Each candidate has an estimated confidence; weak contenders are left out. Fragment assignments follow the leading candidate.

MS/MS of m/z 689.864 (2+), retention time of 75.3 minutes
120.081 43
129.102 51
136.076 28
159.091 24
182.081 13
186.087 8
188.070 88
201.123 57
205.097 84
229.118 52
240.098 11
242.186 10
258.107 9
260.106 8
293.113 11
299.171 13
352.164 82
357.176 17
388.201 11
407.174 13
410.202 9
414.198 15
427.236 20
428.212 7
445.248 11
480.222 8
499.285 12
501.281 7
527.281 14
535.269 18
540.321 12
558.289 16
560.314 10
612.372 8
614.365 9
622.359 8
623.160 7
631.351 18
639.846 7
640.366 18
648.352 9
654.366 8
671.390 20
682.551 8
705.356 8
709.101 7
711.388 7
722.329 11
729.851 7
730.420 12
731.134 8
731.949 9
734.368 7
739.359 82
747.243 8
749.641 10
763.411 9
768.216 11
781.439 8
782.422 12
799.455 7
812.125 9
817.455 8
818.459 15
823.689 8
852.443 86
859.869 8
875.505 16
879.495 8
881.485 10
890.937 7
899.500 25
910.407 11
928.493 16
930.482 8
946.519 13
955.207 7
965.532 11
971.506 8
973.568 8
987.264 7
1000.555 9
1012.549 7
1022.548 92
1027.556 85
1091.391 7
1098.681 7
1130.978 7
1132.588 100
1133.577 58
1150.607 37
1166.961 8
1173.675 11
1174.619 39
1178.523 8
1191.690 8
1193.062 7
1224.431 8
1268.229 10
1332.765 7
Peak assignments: y1 (205.097) | y2 (352.164) | y3 (480.222) | y5 (739.359) | y6 (852.443) | y7 (965.532) | y8 (1022.548) | y9 (1150.607) | b2 (229.118) | b3 (357.176) | b4 (414.198) | b5 (527.281) | b6 (640.366) | b8 (899.500) | b9 (1027.556) | b10 (1174.619) | y5-NH3 (722.329) | y9-NH3 (1133.577) | b6-H2O (622.359) | b8-H2O (881.485) | a2 (201.123) | a5 (499.285) | a6 (612.372) | int QG (186.087) | int EQ-H2O (240.098) | int LK (242.186) | int EQ (258.107) | int MQ (260.106) | int QGL (299.171) | int KMQ (388.201) | int MQF (407.174) | int EQGL (428.212) | int LKMQ (501.281) | int KMQF (535.269) | imm(F) (120.081) | imm(W) (159.091)
Sequence: VEQGLLKMQFW, 0.99
Formula: C65H99N15O16S
Calculated monoisotopic mass: 1377.7115 Da
Backbone bonds with an ion: 8 of 10
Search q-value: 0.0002
Protein's organism: Homo sapiens

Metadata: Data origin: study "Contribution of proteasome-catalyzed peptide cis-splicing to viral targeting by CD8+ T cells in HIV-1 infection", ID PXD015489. Sample: Homo sapiens. Sample details: strain: C8166; material: T cell line cells; treatment: uninfected; extract: HLA class I-bound peptides (W6/32 immunoprecipitation). The peptides were not produced by a protease digestion step. The instrument was Orbitrap Fusion Lumos.